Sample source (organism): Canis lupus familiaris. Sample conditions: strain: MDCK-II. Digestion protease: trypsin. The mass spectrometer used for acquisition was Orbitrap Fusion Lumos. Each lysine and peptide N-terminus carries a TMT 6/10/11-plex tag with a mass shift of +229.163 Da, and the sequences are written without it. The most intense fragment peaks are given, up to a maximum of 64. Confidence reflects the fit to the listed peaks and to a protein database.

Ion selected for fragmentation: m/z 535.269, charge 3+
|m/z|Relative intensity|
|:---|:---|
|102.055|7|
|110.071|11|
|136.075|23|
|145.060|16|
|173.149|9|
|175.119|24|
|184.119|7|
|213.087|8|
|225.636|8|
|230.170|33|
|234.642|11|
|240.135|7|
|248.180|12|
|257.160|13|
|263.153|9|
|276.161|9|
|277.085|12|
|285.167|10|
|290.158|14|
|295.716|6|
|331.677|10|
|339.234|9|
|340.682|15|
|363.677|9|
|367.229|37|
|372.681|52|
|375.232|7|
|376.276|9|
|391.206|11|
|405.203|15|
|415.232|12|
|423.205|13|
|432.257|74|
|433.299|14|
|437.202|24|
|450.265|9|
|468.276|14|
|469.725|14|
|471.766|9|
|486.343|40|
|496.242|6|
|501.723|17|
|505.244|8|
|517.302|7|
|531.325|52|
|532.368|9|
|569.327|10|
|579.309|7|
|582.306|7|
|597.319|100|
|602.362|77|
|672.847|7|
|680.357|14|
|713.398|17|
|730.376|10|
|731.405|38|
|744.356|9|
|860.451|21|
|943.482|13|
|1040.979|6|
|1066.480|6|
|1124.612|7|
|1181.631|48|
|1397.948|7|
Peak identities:
* 175.119 = y1 +R
* 375.232 = y3 +TV
* 432.257 = y4 +G
* 531.325 = y5 +V
* 602.362 = y6 +A
* 731.405 = y7 +E
* 860.451 = y8 +E
* 367.229 = b1 +H
* 184.119 = b1++
* 468.276 = b2 +T
* 234.642 = b2++
* 597.319 = b3 +E
* 744.356 = b4 +M[+15.9949]
* 372.681 = b4++
* 437.202 = b5++ +E
* 501.723 = b6++ +E
* 257.160 = y2-NH3
* 415.232 = y4-NH3
* 713.398 = y7-H2O
* 943.482 = y9-CH4SO
* 450.265 = b2-H2O
* 225.636 = b2-H2O++
* 579.309 = b3-H2O
* 290.158 = b3-H2O++
* 680.357 = b4-CH4SO
* 363.677 = b4-H2O++
* 339.234 = a1
* 569.327 = a3
* 277.085 = internal EM[+15.9949]
* 102.055 = imm(E)
* 110.071 = imm(H)
* 230.170 = tag ion
Peptide matches: {"HTEM[+15.9949]EEAVGTVR": "99%"}
Molecular formula: C63[13C]4H111N18[15N]O24S
Monoisotopic mass: 1602.7875 Da
Intensity explained: 66%
Source protein: Serine/threonine-protein kinase MRCK beta (CDC42BPB, A0A8C0S663)
Protein positions: 789-800
Species: Canis lupus
Residues whose order the peaks leave open: T10-V11